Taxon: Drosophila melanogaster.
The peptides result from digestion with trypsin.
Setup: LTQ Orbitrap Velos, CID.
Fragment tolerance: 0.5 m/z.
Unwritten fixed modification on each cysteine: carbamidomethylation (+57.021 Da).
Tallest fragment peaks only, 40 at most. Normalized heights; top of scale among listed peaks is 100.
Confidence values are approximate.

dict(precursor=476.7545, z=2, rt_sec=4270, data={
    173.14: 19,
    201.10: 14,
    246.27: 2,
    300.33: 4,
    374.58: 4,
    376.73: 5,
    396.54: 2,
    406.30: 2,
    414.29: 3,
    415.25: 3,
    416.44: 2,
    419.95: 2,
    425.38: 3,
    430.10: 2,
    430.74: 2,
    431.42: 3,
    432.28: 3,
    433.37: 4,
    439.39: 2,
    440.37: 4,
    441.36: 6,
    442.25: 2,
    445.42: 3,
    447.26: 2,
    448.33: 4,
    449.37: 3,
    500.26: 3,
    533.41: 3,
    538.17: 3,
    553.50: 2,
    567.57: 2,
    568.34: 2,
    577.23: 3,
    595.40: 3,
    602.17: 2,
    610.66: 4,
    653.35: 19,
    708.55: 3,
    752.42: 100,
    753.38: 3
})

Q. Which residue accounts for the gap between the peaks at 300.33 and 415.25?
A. Delta = 114.92; match: aspartate (D) (residue mass 115.03).

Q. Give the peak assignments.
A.
425.38	y3
653.35	y5
752.42	y6
201.10	b2
300.33	b3
415.25	b4
173.14	a2
753.38	y6 isotope

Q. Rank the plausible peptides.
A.
1. SIVDIYDK: 99%

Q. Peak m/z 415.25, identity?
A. m/z 415.25 represents b4, namely the first 4 residues (SIVD), charge 1+.

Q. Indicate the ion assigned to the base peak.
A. Peak at m/z 752.42, assigned y6: the last 6 residues (VDIYDK), charge 1+.

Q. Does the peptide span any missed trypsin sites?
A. No, none.